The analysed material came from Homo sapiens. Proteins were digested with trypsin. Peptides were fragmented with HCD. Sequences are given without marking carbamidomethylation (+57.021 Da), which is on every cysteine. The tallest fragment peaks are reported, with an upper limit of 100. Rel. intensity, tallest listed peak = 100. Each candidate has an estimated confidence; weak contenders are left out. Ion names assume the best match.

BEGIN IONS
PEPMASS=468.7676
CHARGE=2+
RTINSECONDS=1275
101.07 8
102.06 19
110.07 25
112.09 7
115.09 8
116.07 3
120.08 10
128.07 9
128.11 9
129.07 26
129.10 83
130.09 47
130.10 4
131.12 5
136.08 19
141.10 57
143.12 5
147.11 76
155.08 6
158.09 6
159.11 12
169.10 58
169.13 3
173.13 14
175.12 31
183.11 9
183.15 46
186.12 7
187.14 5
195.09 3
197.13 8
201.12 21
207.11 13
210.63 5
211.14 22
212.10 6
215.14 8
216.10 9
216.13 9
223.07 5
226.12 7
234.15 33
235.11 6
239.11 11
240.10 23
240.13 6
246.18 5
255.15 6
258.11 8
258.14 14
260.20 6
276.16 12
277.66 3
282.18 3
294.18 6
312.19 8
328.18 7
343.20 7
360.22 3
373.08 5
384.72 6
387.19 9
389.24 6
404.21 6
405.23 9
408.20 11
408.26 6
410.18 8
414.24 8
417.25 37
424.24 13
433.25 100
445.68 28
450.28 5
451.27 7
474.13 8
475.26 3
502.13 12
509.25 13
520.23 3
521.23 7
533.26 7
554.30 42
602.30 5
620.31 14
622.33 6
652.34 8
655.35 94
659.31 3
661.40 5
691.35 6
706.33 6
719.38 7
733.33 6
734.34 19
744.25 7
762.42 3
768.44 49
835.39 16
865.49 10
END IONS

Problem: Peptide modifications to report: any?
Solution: No, none.

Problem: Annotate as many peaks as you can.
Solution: 147.11 y1; 246.18 y2; 360.22 y3; 417.25 y4; 554.30 y5; 277.66 y5++; 655.35 y6; 328.18 y6++; 768.44 y7; 384.72 y7++; 865.49 y8; 433.25 y8++; 169.10 b2; 282.18 b3; 691.35 b7; 129.10 y1-H2O; 130.09 y1-NH3; 424.24 y8-H2O++; 141.10 a2; 183.15 PI-CO internal; 187.14 IT-CO internal; 197.13 IT-H2O internal; 211.14 PI internal; 215.14 IT internal; 239.11 TH internal; 294.18 PIT-H2O internal; 312.19 PIT internal; 408.20 HGNV internal; 410.18 THGN internal; 110.07 immonium H

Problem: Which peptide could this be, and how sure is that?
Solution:
1. APITHGNVK | very high, 99%

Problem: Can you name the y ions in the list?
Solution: y1, y2, y3, y4, y5, y6, y7 and y8.

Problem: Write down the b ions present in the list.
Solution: b2, b3 and b7.